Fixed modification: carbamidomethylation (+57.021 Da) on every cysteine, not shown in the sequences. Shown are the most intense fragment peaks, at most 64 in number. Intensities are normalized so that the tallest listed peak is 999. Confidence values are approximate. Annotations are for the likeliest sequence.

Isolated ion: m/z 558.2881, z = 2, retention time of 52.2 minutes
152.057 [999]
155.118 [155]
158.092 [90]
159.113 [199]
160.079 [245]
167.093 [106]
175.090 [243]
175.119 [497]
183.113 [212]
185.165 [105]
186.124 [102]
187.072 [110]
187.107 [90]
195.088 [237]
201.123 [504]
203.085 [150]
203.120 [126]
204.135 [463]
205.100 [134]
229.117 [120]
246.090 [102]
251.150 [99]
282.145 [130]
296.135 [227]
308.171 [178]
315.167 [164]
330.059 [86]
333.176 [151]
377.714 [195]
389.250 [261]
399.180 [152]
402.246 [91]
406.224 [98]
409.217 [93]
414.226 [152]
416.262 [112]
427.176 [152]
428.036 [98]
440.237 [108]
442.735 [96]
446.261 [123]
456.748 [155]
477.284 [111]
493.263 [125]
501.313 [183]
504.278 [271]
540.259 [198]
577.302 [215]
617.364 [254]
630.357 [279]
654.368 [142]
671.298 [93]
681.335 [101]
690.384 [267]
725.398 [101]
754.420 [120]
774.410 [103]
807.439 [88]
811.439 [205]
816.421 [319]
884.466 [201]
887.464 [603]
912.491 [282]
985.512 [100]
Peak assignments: 175.119 -> y1 +R, 402.246 -> y3 +NI, 501.313 -> y4 +V, 630.357 -> y5 +E, 816.421 -> y7 +GE, 887.464 -> y8 +A, 229.117 -> b2 +EV, 158.092 -> y1-NH3, 282.145 -> b3-H2O, 201.123 -> a2
Possible sequences:
1) EVAGEEVNIR (0.95)
Formula: C46H78N14O18 | Error: -0.2 ppm | Share of listed intensity explained: 23% | Observed mass: 1114.562 Da
Probable second peptide in the scan: MTGHLMLEGK, 2+, precursor 558.78. Ions: 204.135 -> y2, 333.176 -> y3, 427.176 -> b4, 446.261 -> y4, 540.259 -> b5, 577.302 -> y5, 671.298 -> b6, 690.384 -> y6, 884.466 -> y8, 985.512 -> y9

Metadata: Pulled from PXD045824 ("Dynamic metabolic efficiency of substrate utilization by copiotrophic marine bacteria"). The study covers Alteromonas macleodii and Ruegeria pomeroyi DSS-3. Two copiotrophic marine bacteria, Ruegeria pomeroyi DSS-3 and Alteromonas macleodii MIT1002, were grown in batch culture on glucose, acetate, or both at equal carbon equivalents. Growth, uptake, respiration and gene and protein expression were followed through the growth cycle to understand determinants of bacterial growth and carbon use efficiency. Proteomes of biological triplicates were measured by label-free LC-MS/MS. Digestion enzyme: trypsin. Instrument for these spectra: Orbitrap Fusion.